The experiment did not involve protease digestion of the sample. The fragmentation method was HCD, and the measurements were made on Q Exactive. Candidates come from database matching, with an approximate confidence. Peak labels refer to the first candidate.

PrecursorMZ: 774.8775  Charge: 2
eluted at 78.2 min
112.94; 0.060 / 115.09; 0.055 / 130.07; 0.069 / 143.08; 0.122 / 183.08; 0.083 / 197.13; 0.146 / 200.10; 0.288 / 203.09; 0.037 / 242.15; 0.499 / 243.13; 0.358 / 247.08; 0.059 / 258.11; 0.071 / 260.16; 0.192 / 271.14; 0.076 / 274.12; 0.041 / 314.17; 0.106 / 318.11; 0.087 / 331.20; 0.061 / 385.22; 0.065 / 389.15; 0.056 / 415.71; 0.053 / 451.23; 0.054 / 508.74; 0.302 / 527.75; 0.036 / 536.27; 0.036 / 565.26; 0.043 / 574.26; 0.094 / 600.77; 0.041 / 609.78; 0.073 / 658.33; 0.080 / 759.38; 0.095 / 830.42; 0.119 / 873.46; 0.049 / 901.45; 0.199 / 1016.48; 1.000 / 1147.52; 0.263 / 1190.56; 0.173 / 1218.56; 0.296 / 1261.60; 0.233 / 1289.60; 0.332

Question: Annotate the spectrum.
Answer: 260.16 -> y2 +QI; 331.20 -> y3 +A; 385.22 -> b3 +DLR; 658.33 -> b5 +SW; 759.38 -> b6 +T; 830.42 -> b7 +A; 415.71 -> b7(2+); 901.45 -> b8 +A; 451.23 -> b8(2+); 1016.48 -> b9 +D; 508.74 -> b9(2+); 1147.52 -> b10 +M; 574.26 -> b10(2+); 1218.56 -> b11 +A; 609.78 -> b11(2+); 1289.60 -> b12 +A; 242.15 -> y2-H2O; 243.13 -> y2-NH3; 314.17 -> y3-NH3; 565.26 -> b10-H2O(2+); 600.77 -> b11-H2O(2+); 873.46 -> a8; 1190.56 -> a11; 1261.60 -> a12; 115.09 -> int. AA-CO; 143.08 -> int. AA; 200.10 -> int. AQ; 203.09 -> int. MA; 247.08 -> int. DM; 258.11 -> int. AAD; 271.14 -> int. AAQ; 274.12 -> int. SW; 318.11 -> int. ADM; 389.15 -> int. AADM

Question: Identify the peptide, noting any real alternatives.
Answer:
1) DLRSWTAADMAAQI (99%)

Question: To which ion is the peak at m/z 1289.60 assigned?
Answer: That's b12 at m/z 1289.60, in other words the first 12 residues (DLRSWTAADMAA), charge 1+.

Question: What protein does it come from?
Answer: HLA class I histocompatibility antigen, A alpha chain (HLA-A, P04439), residues 153 to 166; the same sequence is also encoded elsewhere (other genes: 1).